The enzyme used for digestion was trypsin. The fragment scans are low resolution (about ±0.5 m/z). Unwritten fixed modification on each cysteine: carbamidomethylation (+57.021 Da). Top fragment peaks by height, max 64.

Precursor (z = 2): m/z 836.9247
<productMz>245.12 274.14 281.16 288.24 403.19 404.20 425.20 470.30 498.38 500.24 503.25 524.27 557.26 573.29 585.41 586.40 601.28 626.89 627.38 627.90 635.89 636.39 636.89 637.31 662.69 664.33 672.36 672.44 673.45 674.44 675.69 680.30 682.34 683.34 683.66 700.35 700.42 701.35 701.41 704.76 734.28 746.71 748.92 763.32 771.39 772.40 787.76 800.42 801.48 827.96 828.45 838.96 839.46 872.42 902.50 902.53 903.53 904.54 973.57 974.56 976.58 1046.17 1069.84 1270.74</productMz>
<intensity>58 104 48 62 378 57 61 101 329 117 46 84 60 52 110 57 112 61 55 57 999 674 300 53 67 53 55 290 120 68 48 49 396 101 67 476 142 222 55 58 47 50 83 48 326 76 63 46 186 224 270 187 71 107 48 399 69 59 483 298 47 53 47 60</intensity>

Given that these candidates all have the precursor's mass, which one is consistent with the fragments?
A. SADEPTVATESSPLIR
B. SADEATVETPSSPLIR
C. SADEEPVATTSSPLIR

SADEPTVATESSPLIR, candidate A.

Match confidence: 99%
Peak annotations: [(274.14, "b3"), (288.24, "y2"), (403.19, "b4"), (404.20, "b4 iso1"), (498.38, "y4"), (500.24, "b5"), (573.29, "a6"), (585.41, "y5"), (586.40, "y5 iso1"), (601.28, "b6"), (635.89, "y12++"), (672.44, "y6"), (673.45, "y6 iso1"), (682.34, "b7-H2O"), (683.34, "b7-H2O iso1"), (700.35, "b7"), (748.92, "y14-H2O++"), (771.39, "b8"), (772.40, "b8 iso1"), (801.48, "y7"), (827.96, "precursor-H2O++"), (872.42, "b9"), (902.53, "y8"), (903.53, "y8 iso1"), (973.57, "y9"), (974.56, "y9 iso1"), (1270.74, "y12")]